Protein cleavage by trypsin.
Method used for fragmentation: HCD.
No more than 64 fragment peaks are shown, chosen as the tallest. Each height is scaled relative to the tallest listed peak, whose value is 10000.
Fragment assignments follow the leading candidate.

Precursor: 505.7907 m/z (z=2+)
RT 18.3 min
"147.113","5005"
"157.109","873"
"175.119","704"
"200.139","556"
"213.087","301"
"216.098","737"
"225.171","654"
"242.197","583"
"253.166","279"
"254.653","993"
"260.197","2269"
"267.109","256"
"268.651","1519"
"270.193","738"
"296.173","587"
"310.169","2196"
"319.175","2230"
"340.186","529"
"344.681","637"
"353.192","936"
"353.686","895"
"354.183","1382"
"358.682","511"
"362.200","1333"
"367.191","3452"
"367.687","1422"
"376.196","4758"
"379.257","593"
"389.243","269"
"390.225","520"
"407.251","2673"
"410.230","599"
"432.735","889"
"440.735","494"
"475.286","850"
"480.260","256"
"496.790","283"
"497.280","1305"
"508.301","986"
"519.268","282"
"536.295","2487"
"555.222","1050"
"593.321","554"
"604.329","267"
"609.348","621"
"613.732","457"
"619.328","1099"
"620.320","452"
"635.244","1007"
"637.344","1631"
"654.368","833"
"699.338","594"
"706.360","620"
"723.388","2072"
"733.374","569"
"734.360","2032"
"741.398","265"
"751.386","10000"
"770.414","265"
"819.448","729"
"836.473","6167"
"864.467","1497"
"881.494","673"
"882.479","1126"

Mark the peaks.
147.113 is y(1) +K | 260.197 is y(2) +L | 475.286 is y(4) +TN | 604.329 is y(5) +E | 270.193 is b(2) +RI | 407.251 is b(3) +H | 536.295 is b(4) +E | 268.651 is b(4)++ | 637.344 is b(5) +T | 319.175 is b(5)++ | 751.386 is b(6) +N | 376.196 is b(6)++ | 864.467 is b(7) +L | 432.735 is b(7)++ | 253.166 is b(2)-NH3 | 389.243 is b(3)-H2O | 390.225 is b(3)-NH3 | 519.268 is b(4)-NH3 | 619.328 is b(5)-H2O | 620.320 is b(5)-NH3 | 310.169 is b(5)-H2O++ | 733.374 is b(6)-H2O | 734.360 is b(6)-NH3 | 367.191 is b(6)-H2O++ | 242.197 is a(2) | 379.257 is a(3) | 508.301 is a(4) | 609.348 is a(5) | 723.388 is a(6) | 836.473 is a(7) | 496.790 is precursor-H2O++ | 497.280 is precursor-NH3++ | 216.098 is internal TN | 267.109 is internal HE

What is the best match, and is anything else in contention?
RIHETNLK (near certain, 98%)

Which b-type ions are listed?
b2, b3, b4, b5, b6 and b7.